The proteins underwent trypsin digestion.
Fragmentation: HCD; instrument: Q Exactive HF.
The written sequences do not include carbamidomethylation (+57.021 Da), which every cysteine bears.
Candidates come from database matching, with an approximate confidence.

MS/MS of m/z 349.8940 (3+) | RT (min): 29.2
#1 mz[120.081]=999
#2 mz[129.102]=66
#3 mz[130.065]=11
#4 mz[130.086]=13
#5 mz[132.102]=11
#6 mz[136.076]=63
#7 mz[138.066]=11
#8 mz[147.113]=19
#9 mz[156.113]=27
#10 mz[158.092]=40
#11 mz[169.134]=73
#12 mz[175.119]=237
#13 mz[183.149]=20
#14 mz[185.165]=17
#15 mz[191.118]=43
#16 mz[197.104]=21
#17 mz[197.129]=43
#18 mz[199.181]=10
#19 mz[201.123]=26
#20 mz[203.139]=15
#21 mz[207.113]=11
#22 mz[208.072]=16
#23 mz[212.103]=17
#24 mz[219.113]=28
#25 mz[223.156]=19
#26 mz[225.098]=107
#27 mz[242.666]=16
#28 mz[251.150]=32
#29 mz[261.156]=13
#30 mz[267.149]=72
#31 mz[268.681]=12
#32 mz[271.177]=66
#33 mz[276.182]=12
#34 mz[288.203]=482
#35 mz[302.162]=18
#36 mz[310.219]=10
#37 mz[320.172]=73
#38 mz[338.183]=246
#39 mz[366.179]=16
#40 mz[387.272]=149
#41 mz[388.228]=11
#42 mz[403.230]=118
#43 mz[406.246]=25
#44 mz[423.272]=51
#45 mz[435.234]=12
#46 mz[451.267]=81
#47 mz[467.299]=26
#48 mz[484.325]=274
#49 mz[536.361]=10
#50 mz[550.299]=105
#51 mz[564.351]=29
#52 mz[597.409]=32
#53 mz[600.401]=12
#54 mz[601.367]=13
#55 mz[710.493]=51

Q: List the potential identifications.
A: LSHLLPVLR
Certainty: secure, 99%

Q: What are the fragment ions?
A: y1-NH3+ at 158.092 | internal-PV-CO at 169.134 | y1+ at 175.119 | internal-SH-CO at 197.104 | internal-PV at 197.129 | b2+ at 201.123 | internal-HL-CO at 223.156 | internal-SH at 225.098 | y4++ at 242.666 | internal-HL at 251.150 | y2-NH3+ at 271.177 | y2+ at 288.203 | b3-H2O+ at 320.172 | b3+ at 338.183 | y3+ at 387.272 | a4+ at 423.272 | b4+ at 451.267 | y4-NH3+ at 467.299 | y4+ at 484.325 | b5+ at 564.351 | y5+ at 597.409 | y6+ at 710.493

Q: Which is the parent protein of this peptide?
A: Non-lysosomal glucosylceramidase (GBA2, A0A8V0Y789), residues 453 to 461.

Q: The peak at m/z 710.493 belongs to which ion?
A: At m/z 710.493 the ion is y6+, which denotes the last 6 residues (LLPVLR), charge 1+.

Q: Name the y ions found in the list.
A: y1, y2, y3, y4, y5 and y6.

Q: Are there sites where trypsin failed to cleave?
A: Missed sites: 0.